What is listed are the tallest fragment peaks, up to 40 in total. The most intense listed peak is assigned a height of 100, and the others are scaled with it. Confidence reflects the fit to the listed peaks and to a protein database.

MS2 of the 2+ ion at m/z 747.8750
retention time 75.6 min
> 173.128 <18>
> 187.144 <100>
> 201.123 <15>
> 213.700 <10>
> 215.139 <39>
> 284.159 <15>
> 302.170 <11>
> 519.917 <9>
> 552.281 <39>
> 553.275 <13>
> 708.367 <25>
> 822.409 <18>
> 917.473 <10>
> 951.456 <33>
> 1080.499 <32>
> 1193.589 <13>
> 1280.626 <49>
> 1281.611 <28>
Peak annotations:
552.28	y5
708.37	y7
822.41	y8
951.46	y9
1080.50	y10
1193.59	y11
1280.63	y12
215.14	b2
302.17	b3
284.16	b3-H2O
187.14	a2
173.13	internal LS-CO
201.12	internal LS
Suggested sequence: TLSLEENGVGSNFK [high]
Mods: none
Elemental formula: C64H103N17O24
Order not shown by the fragments: T1-L2, G8-V9, G10-K14

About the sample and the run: The biological source of the sample is Mus musculus. Proteolytic enzyme: trypsin. Recorded with HCD fragmentation (instrument: Orbitrap Exploris 480).